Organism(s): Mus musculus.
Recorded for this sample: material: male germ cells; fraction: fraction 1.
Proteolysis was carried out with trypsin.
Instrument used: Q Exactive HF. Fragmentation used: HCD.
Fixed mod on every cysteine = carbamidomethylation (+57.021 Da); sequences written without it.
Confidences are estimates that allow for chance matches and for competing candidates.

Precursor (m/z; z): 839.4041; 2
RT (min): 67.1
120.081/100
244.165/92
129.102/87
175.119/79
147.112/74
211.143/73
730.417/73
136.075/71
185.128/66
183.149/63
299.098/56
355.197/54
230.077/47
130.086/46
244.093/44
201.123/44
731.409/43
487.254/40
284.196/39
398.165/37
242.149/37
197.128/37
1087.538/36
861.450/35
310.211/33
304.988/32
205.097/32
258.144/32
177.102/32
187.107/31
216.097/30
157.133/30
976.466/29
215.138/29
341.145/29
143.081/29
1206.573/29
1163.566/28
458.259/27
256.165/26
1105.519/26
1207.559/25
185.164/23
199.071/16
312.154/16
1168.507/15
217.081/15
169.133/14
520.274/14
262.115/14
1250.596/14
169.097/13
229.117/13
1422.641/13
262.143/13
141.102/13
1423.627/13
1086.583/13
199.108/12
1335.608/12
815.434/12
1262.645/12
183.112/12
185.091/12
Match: AAISETEDMPLFEPK
Reliability: confident
Lower-ranked matches: nothing close
Molecular formula: C74H116N16O26S | Mass error: -1.8 ppm | Matched intensity: 34% | Cleavages seen: 10 of 14
Fragment assignments: {"120.081": "Imm-F", "129.102": "y1-H2O", "130.086": "y1-NH3", "143.081": "b2", "147.112": "y1", "244.165": "y2", "256.165": "b3", "355.197": "y3-H2O", "487.254": "int. PLFE", "520.274": "y4", "730.417": "y6", "861.450": "y7", "1105.519": "y9", "1206.573": "y10", "1335.608": "y11", "1422.641": "y12"}